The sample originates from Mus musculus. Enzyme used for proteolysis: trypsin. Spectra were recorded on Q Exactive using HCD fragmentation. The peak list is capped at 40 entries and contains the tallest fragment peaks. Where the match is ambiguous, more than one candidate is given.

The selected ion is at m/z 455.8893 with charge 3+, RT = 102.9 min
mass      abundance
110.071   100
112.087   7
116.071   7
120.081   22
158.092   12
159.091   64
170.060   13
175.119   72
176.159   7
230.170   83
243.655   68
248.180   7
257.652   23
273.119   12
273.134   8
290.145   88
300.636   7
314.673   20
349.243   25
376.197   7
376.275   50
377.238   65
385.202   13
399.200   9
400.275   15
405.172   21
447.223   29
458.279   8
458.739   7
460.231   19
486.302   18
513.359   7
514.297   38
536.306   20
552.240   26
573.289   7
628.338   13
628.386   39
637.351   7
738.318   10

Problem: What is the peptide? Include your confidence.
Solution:
#1 (tmt)-FHNWFDDR (99%)

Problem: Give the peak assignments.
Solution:
175.119 → y1
290.145 → y2
405.172 → y3
552.240 → y4
738.318 → y5
377.238 → b1
514.297 → b2
257.652 → b2++
628.338 → b3
314.673 → b3++
158.092 → y1-NH3
273.119 → y2-NH3
399.200 → b4-NH3++
349.243 → a1
486.302 → a2
110.071 → immonium H
112.087 → immonium R-NH3
120.081 → immonium F
159.091 → immonium W
230.170 → cleaved tag

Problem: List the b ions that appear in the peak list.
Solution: b1, b2 and b3.